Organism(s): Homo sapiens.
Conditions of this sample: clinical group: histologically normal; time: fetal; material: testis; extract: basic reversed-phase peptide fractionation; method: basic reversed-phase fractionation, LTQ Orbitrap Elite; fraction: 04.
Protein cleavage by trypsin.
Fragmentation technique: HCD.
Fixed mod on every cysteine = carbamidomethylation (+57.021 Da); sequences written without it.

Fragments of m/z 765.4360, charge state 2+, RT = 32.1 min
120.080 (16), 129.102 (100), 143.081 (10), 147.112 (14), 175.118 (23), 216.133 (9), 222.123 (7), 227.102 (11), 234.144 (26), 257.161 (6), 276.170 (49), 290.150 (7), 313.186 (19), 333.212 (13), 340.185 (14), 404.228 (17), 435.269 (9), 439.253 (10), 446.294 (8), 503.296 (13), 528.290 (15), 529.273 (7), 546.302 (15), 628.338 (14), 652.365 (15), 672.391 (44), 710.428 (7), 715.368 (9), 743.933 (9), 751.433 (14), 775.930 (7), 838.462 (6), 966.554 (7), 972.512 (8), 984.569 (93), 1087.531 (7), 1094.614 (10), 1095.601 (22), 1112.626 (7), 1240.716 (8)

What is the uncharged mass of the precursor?
Result 1528.857 Da; calc: (m/z − 1.00728) × 2.

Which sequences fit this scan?
[Carbamyl]-VFKQPSKPEIVSK (confidence 0.99)

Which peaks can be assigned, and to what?
120.080 = immonium F, 129.102 = y1-H2O, 143.081 = b1, 147.112 = y1, 216.133 = y2-H2O, 227.102 = internal PE, 234.144 = y2, 257.161 = internal KQ, 276.170 = internal FK, 290.150 = b2, 313.186 = internal PSK, 333.212 = y3, 340.185 = internal PEI, 404.228 = internal FKQ, 439.253 = internal PEIV, 446.294 = y4, 528.290 = b4-H2O, 529.273 = b4-NH3, 546.302 = b4, 652.365 = internal PSKPEI, 672.391 = y6, 966.554 = y9-H2O, 984.569 = y9, 1094.614 = y10-H2O, 1095.601 = y10-NH3, 1112.626 = y10, 1240.716 = y11

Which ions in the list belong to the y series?
y1, y2, y3, y4, y6, y9, y10 and y11.